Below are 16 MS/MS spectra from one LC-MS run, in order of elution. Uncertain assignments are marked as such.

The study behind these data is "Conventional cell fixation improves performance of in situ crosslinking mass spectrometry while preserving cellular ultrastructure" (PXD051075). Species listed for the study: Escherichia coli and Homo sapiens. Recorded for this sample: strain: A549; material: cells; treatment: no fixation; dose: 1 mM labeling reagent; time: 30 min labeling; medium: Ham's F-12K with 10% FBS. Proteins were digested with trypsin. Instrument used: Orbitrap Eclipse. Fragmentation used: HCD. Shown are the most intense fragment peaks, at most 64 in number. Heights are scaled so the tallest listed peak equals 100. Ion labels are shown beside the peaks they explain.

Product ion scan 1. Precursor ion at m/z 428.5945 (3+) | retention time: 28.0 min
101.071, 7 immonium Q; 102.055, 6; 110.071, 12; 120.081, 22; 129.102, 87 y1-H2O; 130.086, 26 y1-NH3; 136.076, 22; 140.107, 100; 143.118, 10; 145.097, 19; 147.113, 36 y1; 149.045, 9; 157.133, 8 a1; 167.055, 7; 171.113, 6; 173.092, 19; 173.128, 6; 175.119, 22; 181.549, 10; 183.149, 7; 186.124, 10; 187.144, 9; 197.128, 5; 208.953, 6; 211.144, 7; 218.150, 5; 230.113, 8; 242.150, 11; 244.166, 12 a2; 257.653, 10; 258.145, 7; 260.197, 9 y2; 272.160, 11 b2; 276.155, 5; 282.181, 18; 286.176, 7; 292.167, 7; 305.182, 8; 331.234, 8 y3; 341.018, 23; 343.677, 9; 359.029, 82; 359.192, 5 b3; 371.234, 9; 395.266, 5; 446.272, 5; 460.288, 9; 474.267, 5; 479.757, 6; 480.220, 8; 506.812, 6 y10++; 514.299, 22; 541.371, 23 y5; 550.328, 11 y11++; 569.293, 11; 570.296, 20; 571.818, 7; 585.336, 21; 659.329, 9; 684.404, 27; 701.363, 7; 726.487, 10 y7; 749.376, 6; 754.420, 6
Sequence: K[Propionyl]SSAQGKPLALK
Assignment confidence: 85%
Calculated monoisotopic mass: 1282.7609 Da; Matched intensity: 27%; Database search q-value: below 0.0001; Organism: Homo sapiens; Residues the ladder does not order: A4-Q5, G6-K7, P8-L9

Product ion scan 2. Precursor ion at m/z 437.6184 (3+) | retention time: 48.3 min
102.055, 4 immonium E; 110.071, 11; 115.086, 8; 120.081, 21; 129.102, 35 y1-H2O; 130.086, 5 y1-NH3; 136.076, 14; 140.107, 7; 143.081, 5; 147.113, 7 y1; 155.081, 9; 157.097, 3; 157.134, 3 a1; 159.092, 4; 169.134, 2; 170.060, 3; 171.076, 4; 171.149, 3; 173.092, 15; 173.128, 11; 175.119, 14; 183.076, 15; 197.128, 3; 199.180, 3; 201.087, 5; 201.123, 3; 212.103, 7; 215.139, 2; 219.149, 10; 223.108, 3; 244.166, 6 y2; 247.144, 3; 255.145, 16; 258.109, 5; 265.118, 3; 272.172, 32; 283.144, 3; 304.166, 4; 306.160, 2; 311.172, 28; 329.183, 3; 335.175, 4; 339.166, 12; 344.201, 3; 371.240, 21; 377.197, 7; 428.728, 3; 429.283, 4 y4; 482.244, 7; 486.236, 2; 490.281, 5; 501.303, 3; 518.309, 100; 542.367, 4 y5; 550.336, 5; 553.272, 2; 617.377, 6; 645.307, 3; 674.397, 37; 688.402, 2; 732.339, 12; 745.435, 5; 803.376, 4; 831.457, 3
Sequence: K[Propionyl]KELTLLGKPK
Assignment confidence: 35%

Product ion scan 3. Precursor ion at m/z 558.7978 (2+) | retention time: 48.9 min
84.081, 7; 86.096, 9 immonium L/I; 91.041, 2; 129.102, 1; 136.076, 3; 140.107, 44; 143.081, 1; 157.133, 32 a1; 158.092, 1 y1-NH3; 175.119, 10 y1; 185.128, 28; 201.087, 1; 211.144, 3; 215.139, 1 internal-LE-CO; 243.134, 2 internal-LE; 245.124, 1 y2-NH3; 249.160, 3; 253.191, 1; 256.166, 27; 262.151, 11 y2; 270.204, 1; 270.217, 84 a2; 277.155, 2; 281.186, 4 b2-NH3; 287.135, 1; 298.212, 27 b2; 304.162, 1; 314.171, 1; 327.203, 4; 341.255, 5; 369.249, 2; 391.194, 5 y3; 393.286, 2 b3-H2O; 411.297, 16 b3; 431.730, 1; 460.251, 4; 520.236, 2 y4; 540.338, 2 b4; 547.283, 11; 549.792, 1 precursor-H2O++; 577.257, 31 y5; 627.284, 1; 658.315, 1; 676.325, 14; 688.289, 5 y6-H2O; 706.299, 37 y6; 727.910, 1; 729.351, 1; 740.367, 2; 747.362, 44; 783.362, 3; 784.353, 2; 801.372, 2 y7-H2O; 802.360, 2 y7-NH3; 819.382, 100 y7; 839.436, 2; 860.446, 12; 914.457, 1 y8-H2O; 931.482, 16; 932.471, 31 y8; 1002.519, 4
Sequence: K[Propionyl]LLEGEESR
Assignment confidence: 75%
Close rivals: [Propionyl]-KLLEGEESR (15%)
The doubt is over which residue is modified.

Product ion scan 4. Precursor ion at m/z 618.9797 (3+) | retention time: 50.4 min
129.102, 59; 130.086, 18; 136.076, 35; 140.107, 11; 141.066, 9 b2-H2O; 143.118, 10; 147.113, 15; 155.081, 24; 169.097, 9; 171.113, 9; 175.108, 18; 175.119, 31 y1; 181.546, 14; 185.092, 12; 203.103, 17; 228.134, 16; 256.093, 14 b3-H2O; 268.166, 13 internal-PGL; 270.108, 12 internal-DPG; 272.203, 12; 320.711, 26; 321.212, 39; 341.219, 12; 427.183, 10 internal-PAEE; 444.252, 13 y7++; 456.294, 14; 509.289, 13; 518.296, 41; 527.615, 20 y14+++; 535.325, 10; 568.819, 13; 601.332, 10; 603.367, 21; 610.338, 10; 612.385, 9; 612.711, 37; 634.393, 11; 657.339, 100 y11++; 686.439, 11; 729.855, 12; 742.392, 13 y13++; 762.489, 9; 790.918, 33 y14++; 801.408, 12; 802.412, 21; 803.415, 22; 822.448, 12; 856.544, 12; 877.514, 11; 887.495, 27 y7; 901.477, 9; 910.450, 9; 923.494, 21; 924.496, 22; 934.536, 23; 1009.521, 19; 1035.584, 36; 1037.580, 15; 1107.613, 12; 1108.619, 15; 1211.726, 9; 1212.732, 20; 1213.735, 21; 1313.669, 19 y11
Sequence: ASDPGLPAEEPK[Propionyl]EKSSR at M+1
Assignment confidence: 25%
Close rivals: ASDPGLPAEEPKEK[Propionyl]SSR at M+1 (15%)
The doubt is over which residue is modified.

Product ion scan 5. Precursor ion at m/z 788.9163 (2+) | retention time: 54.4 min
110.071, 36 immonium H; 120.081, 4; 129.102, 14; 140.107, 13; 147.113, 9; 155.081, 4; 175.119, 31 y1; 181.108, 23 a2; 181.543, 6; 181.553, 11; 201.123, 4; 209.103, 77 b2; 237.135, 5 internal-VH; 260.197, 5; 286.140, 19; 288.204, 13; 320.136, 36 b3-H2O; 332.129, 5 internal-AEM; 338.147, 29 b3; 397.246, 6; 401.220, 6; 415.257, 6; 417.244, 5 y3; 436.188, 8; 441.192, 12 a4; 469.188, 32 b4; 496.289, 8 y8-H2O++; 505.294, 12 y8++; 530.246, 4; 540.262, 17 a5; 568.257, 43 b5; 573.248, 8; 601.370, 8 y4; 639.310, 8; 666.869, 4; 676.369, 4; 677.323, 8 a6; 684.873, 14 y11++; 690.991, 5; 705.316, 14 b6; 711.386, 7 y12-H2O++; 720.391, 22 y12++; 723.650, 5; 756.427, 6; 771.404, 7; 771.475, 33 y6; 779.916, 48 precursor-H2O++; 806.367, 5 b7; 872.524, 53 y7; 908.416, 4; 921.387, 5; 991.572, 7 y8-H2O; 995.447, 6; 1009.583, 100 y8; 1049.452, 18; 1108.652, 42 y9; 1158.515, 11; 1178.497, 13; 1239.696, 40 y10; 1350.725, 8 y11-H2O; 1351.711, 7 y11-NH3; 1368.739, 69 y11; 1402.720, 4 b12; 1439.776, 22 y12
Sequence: HAEMVHTGLK[Propionyl]LER
Assignment confidence: 90%
Calculated monoisotopic mass: 1575.8191 Da; Matched intensity: 79%; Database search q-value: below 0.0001; Organism: Homo sapiens; Residues the ladder does not order: G8-L9, L11-E12

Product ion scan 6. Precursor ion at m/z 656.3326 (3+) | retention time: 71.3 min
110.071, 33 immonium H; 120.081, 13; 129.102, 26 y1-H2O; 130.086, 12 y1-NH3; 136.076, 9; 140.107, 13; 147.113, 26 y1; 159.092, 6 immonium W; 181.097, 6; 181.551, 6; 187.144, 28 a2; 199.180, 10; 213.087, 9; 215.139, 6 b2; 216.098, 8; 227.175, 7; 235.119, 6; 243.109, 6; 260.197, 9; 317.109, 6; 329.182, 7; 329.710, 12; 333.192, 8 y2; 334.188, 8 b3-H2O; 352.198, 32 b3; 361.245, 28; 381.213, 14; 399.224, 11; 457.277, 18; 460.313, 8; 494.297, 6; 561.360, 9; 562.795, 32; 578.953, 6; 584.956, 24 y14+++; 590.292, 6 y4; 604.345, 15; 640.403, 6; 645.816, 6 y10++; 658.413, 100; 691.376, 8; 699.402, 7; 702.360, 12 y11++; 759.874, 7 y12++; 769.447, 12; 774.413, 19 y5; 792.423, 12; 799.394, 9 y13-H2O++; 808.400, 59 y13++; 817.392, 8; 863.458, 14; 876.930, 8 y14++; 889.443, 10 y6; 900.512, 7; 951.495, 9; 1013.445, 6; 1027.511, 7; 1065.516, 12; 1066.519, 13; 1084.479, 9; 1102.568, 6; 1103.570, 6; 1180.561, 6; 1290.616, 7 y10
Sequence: TLHPDLGTDKDK[Propionyl]EQWK
Assignment confidence: 90%
Calculated monoisotopic mass: 1965.9796 Da; Matched intensity: 40%; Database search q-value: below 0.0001; Organism: Homo sapiens; Residues the ladder does not order: T1-L2, G7-K10, E13-Q14

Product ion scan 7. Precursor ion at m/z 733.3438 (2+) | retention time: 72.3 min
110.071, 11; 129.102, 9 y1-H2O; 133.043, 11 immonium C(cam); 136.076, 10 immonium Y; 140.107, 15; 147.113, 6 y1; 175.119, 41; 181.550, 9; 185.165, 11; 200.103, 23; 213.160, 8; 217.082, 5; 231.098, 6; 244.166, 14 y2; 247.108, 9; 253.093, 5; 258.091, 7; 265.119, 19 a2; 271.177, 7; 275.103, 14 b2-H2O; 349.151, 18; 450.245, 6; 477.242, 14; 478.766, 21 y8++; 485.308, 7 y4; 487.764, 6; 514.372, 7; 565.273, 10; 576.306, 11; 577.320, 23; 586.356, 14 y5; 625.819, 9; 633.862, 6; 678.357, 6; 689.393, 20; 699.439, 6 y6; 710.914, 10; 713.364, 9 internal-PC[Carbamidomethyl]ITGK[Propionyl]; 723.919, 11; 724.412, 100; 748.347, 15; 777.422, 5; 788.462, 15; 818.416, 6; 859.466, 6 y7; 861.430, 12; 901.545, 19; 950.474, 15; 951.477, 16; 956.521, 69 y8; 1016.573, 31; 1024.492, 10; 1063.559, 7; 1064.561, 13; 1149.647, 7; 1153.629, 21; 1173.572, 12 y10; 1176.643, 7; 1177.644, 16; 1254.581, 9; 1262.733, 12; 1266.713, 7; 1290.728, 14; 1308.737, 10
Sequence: EYGC[Carbamidomethyl]PC[Carbamidomethyl]ITGK[Propionyl]PK
Assignment confidence: 90%
Calculated monoisotopic mass: 1464.6741 Da; Matched intensity: 25%; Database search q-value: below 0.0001; Organism: Homo sapiens; Residues the ladder does not order: E1-Y2, G3-C4, G9-K10

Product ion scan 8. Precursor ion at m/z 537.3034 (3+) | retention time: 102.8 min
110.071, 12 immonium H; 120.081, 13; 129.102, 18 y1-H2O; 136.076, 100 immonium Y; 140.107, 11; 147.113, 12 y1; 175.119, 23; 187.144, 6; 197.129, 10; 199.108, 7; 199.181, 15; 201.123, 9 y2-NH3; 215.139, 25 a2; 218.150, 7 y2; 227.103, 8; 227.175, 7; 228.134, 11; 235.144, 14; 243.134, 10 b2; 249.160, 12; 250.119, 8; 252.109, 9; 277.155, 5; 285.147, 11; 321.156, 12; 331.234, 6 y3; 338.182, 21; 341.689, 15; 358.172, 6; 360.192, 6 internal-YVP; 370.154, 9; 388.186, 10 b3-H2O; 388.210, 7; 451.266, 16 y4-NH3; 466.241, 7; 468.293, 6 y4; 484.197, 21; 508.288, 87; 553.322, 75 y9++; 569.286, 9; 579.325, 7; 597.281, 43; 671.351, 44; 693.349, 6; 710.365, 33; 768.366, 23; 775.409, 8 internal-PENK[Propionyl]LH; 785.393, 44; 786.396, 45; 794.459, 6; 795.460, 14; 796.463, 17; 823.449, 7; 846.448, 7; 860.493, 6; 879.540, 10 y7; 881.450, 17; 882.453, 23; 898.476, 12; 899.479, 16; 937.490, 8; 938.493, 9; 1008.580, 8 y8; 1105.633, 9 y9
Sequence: ELYVPENK[Propionyl]LHLAK
Assignment confidence: 90%
Calculated monoisotopic mass: 1608.8875 Da; Matched intensity: 32%; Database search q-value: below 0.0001; Organism: Homo sapiens; Residues the ladder does not order: E1-L2, Y3-V4, N7-L9

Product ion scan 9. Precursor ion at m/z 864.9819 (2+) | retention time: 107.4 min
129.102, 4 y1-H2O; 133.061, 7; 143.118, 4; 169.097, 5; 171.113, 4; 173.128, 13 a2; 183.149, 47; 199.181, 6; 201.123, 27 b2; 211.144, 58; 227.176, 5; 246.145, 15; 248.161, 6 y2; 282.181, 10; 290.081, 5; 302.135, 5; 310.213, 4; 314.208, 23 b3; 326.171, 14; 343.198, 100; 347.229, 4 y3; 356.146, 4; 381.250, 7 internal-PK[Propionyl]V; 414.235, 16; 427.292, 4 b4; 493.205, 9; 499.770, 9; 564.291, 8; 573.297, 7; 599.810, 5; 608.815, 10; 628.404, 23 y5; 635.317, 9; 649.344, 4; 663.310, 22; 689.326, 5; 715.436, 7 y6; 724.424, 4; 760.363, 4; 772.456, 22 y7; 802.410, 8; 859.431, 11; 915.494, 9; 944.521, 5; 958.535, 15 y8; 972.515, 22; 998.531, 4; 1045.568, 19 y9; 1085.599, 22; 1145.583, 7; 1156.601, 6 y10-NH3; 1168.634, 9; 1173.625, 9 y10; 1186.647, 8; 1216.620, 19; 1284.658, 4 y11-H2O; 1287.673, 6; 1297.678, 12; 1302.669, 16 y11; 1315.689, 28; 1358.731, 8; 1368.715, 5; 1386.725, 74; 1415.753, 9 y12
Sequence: TVIIEQSWGSPK[Propionyl]VTK
Assignment confidence: 90%
Calculated monoisotopic mass: 1727.9458 Da; Matched intensity: 25%; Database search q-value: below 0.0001; Organism: Homo sapiens; Residues the ladder does not order: T1-V2, P11-K12, T14-K15

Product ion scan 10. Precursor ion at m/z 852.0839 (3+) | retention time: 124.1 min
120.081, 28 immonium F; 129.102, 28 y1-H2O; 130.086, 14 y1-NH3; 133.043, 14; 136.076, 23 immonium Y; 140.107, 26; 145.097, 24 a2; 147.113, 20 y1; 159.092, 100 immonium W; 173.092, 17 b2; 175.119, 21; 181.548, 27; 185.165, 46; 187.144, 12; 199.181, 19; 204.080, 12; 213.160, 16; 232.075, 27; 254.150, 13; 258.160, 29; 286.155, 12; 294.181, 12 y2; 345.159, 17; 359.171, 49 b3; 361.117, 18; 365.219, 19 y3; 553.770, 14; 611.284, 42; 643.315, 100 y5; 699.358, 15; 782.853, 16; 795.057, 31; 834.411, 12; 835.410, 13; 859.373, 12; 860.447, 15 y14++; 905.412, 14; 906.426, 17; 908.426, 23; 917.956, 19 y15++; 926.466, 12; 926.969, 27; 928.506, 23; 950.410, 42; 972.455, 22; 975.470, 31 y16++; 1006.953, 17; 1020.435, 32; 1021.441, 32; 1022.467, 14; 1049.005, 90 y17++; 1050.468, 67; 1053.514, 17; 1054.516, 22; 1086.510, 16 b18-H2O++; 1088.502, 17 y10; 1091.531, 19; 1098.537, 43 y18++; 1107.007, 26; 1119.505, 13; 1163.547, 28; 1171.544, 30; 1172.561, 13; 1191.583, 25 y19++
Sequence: TAWVFDDK[Propionyl]YKRPGYGAYDAFK
Assignment confidence: 45%
Close rivals: TAWVFDDKYK[Propionyl]RPGYGAYDAFK (40%)
The doubt is over which residue is modified.
Organism: Homo sapiens

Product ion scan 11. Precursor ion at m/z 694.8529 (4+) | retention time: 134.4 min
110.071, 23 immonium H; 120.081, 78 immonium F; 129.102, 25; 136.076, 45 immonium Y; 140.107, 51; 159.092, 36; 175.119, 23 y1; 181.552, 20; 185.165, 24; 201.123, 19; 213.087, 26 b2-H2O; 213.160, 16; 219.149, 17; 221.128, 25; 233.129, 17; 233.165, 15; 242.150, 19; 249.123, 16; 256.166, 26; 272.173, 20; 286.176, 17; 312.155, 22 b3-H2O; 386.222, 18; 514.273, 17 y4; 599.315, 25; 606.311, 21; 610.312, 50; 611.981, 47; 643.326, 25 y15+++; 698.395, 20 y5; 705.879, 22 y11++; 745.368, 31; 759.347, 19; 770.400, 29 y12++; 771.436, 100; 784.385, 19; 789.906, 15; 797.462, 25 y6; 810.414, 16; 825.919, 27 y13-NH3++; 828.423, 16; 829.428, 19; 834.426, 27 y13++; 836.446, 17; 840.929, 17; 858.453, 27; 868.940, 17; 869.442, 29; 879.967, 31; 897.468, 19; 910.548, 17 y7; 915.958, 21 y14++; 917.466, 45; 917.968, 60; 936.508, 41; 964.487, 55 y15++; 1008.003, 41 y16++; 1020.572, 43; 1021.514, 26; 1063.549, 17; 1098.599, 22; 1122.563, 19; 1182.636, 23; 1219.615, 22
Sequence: ETVFTK[Propionyl]SPYQEFTDHLVK[Propionyl]THTR
Assignment confidence: 85%
Calculated monoisotopic mass: 2775.3868 Da; Matched intensity: 30%; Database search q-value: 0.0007; Organism: Homo sapiens; Residues the ladder does not order: E1-K6, F12-H15, T19-T21

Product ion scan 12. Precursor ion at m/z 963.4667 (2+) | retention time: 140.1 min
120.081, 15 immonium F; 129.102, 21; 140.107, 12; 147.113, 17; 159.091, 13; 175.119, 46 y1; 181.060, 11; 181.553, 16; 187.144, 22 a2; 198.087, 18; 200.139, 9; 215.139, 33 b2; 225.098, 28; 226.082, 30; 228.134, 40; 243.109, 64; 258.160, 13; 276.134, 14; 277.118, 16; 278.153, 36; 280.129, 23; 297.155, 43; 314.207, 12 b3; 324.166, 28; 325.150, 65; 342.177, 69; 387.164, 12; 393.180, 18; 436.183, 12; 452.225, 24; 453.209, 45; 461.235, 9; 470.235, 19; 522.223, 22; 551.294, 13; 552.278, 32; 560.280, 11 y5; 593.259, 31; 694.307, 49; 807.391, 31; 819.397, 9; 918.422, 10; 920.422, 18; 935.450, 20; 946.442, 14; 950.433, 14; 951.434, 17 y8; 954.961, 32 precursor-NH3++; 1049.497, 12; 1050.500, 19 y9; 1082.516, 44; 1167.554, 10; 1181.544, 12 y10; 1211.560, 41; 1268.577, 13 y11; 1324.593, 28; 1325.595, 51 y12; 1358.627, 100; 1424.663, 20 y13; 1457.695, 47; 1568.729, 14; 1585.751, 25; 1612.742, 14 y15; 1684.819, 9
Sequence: TLVSTVGSMVFN[Deamidated]EGEAQR
Assignment confidence: 90%
Calculated monoisotopic mass: 1924.9200 Da; Matched intensity: 19%; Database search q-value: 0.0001; Organism: Homo sapiens; Residues the ladder does not order: T1-L2, S4-T5, F11-E13, G14-Q17

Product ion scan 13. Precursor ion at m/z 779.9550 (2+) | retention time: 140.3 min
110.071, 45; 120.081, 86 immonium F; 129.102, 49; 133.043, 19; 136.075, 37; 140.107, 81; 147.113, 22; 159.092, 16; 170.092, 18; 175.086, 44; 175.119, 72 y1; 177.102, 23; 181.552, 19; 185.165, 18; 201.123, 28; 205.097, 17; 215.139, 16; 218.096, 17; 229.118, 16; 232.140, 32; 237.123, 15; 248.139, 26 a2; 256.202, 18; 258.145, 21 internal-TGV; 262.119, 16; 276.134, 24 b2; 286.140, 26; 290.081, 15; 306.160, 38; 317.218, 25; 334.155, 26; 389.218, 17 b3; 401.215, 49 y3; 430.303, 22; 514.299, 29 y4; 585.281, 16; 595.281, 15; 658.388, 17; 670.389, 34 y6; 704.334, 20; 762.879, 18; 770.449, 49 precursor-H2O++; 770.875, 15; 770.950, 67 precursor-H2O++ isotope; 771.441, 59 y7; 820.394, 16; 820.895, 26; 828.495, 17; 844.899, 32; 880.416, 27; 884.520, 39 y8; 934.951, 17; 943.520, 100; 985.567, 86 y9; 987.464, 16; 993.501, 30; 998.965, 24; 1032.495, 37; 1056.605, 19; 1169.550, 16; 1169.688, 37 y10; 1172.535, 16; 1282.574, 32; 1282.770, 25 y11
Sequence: QFLK[Propionyl]TLTGVLPER at M+1
Assignment confidence: 90%
Calculated monoisotopic mass: 1556.8926 Da; Matched intensity: 37%; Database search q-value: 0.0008; Organism: Homo sapiens; Residues the ladder does not order: Q1-F2, G8-V9, P11-E12

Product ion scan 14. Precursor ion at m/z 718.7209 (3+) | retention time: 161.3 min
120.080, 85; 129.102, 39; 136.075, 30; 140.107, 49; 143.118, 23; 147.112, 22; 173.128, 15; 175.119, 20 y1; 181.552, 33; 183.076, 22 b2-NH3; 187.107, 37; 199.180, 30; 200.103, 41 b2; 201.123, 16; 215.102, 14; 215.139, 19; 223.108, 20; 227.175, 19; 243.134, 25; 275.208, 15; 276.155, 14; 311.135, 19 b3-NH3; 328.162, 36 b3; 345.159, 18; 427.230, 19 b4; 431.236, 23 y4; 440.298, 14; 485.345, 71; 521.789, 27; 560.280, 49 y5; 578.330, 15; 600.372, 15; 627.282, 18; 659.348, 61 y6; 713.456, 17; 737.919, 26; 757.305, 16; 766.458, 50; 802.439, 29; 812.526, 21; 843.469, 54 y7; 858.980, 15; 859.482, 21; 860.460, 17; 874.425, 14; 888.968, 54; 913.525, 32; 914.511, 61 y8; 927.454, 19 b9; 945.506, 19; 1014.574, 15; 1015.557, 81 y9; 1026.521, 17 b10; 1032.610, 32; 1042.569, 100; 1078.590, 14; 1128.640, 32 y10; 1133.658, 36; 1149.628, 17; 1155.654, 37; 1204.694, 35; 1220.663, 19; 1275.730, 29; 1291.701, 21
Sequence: AQQVSQGLDVLTAK[Propionyl]VENAAR
Assignment confidence: 90%
Calculated monoisotopic mass: 2153.1440 Da; Matched intensity: 29%; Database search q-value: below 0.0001; Organism: Homo sapiens; Residues the ladder does not order: A1-Q2, S5-D9, N17-A19

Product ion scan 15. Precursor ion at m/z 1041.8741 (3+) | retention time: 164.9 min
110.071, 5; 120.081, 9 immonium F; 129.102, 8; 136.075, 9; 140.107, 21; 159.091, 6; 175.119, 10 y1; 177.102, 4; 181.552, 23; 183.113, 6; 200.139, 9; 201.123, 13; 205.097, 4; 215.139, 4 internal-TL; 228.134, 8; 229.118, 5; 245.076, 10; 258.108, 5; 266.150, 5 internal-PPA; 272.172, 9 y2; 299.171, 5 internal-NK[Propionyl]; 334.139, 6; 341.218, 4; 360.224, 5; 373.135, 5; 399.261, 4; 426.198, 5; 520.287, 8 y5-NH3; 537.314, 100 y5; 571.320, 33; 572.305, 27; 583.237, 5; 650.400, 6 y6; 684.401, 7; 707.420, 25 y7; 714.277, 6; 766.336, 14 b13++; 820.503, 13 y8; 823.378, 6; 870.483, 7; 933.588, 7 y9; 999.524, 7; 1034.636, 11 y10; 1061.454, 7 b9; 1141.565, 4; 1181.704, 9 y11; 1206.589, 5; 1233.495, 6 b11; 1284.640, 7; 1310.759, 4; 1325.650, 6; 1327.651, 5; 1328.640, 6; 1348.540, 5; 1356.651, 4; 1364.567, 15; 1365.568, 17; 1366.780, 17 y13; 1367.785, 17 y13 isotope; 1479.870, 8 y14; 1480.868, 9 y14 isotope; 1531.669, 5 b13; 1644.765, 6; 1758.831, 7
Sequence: VC[Carbamidomethyl]QGEREMAGDNK[Propionyl]LLGQFTLIGIPPAPR
Assignment confidence: 90%
Calculated monoisotopic mass: 3122.6005 Da; Matched intensity: 46%; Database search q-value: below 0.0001; Organism: Homo sapiens; Residues the ladder does not order: V1-A9, G10-D11, N12-K13, G16-Q17, P24-A26

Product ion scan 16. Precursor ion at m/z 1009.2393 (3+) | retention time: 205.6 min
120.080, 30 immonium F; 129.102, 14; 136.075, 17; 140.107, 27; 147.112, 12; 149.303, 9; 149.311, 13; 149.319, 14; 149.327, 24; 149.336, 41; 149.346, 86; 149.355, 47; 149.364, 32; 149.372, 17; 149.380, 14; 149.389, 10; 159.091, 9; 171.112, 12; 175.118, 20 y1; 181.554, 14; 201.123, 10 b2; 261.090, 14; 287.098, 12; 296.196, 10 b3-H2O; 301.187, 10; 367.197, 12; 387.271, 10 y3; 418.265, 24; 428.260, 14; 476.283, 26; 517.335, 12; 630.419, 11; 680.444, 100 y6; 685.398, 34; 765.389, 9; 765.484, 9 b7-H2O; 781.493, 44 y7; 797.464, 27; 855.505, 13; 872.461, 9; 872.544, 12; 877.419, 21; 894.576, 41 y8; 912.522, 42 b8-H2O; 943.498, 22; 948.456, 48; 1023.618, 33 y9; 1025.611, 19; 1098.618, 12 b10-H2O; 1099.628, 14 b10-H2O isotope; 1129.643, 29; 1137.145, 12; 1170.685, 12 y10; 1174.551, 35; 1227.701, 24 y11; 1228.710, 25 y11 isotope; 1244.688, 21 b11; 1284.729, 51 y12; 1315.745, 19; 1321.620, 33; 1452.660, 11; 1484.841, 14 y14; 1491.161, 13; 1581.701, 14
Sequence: VTLATLK[Propionyl]M[Oxidation]SVQPTVSLGGFEITPPVVLR
Assignment confidence: 40%